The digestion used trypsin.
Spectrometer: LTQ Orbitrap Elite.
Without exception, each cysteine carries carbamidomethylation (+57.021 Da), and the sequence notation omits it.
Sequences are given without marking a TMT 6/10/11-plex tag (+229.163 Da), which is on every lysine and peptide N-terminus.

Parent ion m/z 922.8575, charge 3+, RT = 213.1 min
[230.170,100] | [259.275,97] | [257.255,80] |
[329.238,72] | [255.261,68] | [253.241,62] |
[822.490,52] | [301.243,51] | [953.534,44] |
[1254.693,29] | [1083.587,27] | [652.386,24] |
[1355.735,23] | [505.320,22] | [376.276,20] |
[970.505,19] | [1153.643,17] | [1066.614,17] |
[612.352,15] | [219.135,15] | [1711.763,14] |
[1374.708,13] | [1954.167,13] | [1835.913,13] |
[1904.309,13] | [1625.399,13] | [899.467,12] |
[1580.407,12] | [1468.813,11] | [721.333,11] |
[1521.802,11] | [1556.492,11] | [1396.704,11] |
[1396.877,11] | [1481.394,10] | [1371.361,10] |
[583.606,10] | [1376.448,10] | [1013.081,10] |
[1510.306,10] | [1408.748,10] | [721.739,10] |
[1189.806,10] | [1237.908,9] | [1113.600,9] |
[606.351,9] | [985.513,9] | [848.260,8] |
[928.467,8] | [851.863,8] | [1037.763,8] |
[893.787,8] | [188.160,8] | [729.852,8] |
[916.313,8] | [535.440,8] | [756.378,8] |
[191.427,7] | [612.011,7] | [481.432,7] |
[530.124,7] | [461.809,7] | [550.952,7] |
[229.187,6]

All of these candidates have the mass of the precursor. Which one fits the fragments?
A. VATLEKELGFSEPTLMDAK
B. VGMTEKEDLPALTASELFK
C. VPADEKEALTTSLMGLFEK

Answer C: VPADEKEALTTSLMGLFEK. Matched b and y ions by option: 2 for A, 2 for B and 12 for C.

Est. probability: 99%
Matched peaks: 230.17 (tag ion); 329.24 (b_1); 822.49 (y_5); 301.24 (a_1); 953.53 (y_6); 1254.69 (y_9); 652.39 (y_3); 1355.74 (y_10); 505.32 (y_2); 376.28 (y_1); 1153.64 (y_8); 1066.61 (y_7); 612.35 (b_4); 899.47 (internal-PADEKE); 1468.81 (y_11)